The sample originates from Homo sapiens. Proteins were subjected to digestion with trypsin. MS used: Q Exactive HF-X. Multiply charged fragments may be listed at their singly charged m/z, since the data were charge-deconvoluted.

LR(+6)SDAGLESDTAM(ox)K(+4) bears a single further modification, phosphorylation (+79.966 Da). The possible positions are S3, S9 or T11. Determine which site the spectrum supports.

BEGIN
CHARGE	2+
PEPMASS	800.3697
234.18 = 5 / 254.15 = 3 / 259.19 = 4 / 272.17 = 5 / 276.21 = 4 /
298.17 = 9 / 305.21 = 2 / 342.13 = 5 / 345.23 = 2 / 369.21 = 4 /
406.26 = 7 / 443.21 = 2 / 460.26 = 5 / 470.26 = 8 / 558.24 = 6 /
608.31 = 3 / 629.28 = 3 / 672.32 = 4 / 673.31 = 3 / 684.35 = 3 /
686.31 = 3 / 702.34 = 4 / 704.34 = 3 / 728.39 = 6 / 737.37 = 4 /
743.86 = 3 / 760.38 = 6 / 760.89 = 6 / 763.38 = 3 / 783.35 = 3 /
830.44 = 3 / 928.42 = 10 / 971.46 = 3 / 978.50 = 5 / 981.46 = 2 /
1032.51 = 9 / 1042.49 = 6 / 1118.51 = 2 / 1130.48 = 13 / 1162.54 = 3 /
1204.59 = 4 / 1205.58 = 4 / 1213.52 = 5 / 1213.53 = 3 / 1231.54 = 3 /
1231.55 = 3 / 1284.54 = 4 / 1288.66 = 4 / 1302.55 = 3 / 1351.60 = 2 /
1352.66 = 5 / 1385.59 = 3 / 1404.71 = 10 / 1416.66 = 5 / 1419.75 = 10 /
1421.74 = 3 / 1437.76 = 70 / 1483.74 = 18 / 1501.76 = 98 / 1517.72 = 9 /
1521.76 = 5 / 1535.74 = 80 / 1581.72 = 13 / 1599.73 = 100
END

The modification is assigned to S3: LR(+6)S(ph)DAGLESDTAM(ox)K(+4). Placement on S3 fits b4 at 558.24, b8 at 928.42 and y10 at 1042.49; placement on S9 does not. Supporting ion data: y4 at 470.26, b8 at 928.42 and b10 at 1130.48. Fit: S3, not T11.

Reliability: very strong
Marked peaks:
298.17	y2
369.21	y3
470.26	y4
672.32	y6
971.46	y9
1042.49	y10
276.21	b2
443.21	b3
558.24	b4
629.28	b5
686.31	b6
928.42	b8
1130.48	b10
1231.54	b11
1302.55	b12
234.18	y2-CH4SO
305.21	y3-CH4SO
406.26	y4-CH4SO
737.37	y7-CH4SO
783.35	y7-H2O
259.19	b2-NH3
345.23	b3-H3PO4
460.26	b4-H3PO4
830.44	b8-H3PO4
1032.51	b10-H3PO4
1213.52	b11-H2O
1204.59	b12-H3PO4
1284.54	b12-H2O
1351.60	b13-H3PO4
1599.73	p